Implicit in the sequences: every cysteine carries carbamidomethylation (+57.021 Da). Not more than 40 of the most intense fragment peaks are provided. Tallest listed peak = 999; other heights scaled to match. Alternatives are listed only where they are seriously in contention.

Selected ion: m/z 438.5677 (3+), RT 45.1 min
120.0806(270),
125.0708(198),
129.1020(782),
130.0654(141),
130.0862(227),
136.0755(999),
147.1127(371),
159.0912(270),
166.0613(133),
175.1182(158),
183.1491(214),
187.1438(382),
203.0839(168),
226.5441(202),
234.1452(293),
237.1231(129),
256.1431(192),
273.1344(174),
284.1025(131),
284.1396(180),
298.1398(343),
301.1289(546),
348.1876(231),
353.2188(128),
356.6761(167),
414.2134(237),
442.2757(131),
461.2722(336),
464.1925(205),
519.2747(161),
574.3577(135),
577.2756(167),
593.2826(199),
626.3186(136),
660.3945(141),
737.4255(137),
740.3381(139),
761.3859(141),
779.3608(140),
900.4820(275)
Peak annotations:
mz,ion
129.10,y1-18
130.09,y1-17
136.08,imm Y
147.11,y1
234.15,y2
348.19,y3
414.21,b3
461.27,y4
464.19,internal YHY
519.27,y8^2
574.36,y5
577.28,b4
737.43,y6
740.34,b5
900.48,y7
Rank 1: IYHYYILNSK [0.99]
Modifications: none | Formula: C64H92N14O16 | Precursor mass error: -0.2 ppm | Matched intensity: 48% | Backbone bonds with an ion: 8 of 9 | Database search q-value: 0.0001 | Organism: Fervidobacterium pennivorans | Residues the ladder does not order: I1-Y2

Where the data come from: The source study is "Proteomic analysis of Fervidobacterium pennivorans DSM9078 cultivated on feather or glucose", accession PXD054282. The origin of the sample is Fervidobacterium pennivorans DSM 9078. Experimental condition: strain: DSM 9078; genome: CP003260. Digestion of the proteins employed trypsin. The data come from Orbitrap Exploris 480.